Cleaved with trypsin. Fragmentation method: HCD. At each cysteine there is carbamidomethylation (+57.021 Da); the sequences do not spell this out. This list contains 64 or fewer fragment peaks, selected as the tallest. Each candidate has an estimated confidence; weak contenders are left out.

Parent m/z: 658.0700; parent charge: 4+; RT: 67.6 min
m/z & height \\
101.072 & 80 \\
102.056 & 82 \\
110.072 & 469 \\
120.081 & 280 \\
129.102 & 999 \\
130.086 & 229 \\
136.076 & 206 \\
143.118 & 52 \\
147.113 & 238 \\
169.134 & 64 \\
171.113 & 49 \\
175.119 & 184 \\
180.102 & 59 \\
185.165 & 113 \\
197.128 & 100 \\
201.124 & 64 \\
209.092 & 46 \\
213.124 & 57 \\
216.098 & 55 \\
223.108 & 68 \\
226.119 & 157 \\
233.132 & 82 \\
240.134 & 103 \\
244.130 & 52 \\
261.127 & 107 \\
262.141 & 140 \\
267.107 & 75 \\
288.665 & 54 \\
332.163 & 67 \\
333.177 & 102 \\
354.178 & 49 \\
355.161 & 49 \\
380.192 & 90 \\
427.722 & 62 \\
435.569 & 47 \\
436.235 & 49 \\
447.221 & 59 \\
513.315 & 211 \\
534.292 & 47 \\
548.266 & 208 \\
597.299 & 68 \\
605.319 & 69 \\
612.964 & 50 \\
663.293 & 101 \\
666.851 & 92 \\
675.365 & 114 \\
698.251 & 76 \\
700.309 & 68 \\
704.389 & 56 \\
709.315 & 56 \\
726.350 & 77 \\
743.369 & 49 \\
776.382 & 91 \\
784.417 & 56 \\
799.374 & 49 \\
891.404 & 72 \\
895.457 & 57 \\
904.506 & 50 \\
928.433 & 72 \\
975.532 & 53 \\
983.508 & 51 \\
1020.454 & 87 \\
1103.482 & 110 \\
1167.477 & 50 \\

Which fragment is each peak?
147.113 -> y1 +K | 262.141 -> y2 +D | 333.177 -> y3 +A | 447.221 -> y4 +N | 548.266 -> y5 +T | 663.293 -> y6 +D | 776.382 -> y7 +L | 891.404 -> y8 +D | 1020.454 -> y9 +E | 1167.477 -> y10 +M[Oxidation] | 709.315 -> y12++ +HI | 743.369 -> b6 | 436.235 -> b7++ +K | 675.365 -> b11++ | 129.102 -> y1-H2O | 130.086 -> y1-NH3 | 244.130 -> y2-H2O | 1103.482 -> y10-CH4SO | 700.309 -> y12-H2O++ | 240.134 -> b2-H2O | 354.178 -> b3-H2O | 355.161 -> b3-NH3 | 597.299 -> b5-NH3 | 726.350 -> b6-NH3 | 427.722 -> b7-NH3++ | 666.851 -> b11-NH3++ | 380.192 -> int(IEH) | 102.056 -> imm E | 110.072 -> imm H

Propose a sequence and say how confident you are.
1) KENKNEKVIEHIM[Oxidation]EDLDTNADK, 0.90